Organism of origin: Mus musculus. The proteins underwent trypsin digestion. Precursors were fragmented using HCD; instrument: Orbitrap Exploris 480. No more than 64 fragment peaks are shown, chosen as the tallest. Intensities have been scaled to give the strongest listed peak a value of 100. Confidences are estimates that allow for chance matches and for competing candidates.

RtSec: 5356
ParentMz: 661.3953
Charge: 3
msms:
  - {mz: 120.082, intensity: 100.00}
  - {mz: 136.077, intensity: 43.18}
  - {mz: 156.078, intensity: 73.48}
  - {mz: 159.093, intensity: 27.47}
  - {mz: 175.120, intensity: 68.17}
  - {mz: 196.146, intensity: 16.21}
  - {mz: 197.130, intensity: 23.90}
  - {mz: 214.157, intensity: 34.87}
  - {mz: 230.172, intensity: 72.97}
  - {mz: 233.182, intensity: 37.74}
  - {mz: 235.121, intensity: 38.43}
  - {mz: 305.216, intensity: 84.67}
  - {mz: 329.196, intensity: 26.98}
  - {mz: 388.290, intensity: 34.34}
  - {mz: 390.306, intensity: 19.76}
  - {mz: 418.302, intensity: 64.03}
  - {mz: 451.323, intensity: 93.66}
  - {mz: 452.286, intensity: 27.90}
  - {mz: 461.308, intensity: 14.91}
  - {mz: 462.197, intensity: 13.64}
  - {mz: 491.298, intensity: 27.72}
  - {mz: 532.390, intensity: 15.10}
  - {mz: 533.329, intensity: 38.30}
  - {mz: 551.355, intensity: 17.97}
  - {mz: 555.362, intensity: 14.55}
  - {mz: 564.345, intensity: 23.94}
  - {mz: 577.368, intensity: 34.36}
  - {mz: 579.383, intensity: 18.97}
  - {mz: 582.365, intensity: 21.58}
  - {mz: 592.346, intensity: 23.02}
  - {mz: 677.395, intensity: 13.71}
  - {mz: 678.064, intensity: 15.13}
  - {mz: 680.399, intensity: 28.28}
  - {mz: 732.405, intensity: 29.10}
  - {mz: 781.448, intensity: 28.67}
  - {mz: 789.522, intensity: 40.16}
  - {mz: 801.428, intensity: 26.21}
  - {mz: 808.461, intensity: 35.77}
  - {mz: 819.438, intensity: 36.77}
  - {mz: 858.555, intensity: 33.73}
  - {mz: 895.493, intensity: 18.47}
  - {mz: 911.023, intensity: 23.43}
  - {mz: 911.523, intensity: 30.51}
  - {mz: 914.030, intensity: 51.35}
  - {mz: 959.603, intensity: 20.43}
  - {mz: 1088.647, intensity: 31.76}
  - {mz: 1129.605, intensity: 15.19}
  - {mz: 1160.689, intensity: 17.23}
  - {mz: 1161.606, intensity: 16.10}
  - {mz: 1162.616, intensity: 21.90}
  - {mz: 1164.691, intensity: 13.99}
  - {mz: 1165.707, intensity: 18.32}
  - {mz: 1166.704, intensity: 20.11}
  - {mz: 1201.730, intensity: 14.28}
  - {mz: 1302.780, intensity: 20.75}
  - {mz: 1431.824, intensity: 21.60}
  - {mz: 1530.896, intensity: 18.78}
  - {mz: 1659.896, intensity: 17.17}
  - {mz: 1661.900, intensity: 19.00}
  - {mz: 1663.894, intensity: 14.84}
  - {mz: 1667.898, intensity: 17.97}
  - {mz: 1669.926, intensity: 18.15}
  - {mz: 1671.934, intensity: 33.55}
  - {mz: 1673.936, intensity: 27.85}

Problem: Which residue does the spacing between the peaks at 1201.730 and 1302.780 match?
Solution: It works out to 101.050, which fits threonine (T) (residue mass 101.048).

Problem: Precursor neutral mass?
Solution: Applying (m/z − 1.00728) × 3 yields 1981.164 Da.

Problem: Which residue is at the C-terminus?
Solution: Arginine [R].

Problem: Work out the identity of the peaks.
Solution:
175.120	y1+ +R
329.196	y3+ +PG
858.555	y5+ +PK(tmtpro)
959.603	y6+ +T
1088.647	y7+ +E
1201.730	y8+ +I
1302.780	y9+ +T
1431.824	y10+ +E
1530.896	y11+ +V
452.286	b1+ +(tmtpro)-F
551.355	b2+ +V
680.399	b3+ +E
781.448	b4+ +T
120.082	F immonium
305.216	intact tag

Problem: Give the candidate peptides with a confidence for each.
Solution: {"(tmtpro)-FVETIETPK(tmtpro)PGR": "99%"}